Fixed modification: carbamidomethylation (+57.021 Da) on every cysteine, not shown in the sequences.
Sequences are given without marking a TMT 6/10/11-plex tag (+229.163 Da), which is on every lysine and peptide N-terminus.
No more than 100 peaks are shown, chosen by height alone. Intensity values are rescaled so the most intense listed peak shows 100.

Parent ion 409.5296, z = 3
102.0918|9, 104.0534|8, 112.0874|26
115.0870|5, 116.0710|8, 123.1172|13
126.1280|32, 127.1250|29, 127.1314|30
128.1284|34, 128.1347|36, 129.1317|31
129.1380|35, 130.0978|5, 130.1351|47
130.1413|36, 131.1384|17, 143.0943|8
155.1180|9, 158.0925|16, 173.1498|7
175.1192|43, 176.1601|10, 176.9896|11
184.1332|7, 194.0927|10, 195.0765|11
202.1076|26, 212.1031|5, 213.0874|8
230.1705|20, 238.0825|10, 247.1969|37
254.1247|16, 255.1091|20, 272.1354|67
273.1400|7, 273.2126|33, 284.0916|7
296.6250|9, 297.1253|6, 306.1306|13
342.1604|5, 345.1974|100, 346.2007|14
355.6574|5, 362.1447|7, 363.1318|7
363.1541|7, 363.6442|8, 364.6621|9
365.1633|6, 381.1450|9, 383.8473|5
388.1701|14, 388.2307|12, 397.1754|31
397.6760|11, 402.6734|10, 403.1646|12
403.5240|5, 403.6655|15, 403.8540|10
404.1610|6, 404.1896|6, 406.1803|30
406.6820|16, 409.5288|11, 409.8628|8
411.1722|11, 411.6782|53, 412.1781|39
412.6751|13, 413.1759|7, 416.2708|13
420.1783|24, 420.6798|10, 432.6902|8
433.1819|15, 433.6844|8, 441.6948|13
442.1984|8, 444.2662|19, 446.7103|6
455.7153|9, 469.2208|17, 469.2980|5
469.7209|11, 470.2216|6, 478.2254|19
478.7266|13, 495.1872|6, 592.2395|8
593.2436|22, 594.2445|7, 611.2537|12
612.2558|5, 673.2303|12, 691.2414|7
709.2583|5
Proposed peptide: DVMPEVNR with a calcium ion in place of two protons (+37.947 Da); the site is not settled
Est. probability: 90%
Observed mass: 1225.567 Da
Explained peaks: 175.1192 (y1+), 388.2307 (y3+), 441.6948 (y7++), 345.1974 (b1+), 444.2662 (b2+), 158.0925 (y1-NH3+), 272.1354 (y2-NH3+), 432.6902 (y7-H2O++), 433.1819 (y7-NH3++), 416.2708 (a2+), 403.5240 (prec-H2O+++), 403.8540 (prec-NH3+++), 409.5288 (prec+++), 104.0534 (imm. M), 112.0874 (imm. R-NH3), 230.1705 (tag ion), 126.1280 (reporter ion), 127.1250 (reporter ion), 127.1314 (reporter ion), 128.1284 (reporter ion), 128.1347 (reporter ion), 129.1317 (reporter ion), 129.1380 (reporter ion), 130.1351 (reporter ion), 130.1413 (reporter ion), 131.1384 (reporter ion), 273.1400 (y2-NH3+ 13C), 346.2007 (b1+ 13C), 404.1896 (prec-NH3+++ 13C), 409.8628 (prec+++ 13C), 433.6844 (y7-NH3++ 13C), 442.1984 (y7++ 13C)

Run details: Biological source: Mus musculus. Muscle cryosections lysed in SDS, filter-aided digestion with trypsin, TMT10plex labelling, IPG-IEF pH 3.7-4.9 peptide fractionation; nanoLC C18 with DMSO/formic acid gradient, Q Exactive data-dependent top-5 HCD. The sample: strain: C57BL/6 background; material: tibialis anterior muscle; health: mixed: healthy and Duchenne muscular dystrophy models; time: 80 weeks of age; multiplexed genotypes: wild type, mdx, mdx52 (3 mice each); fraction: IEF fraction 32. The peptides come from proteins digested with trypsin. Fragmentation was carried out by HCD, with Q Exactive as the instrument.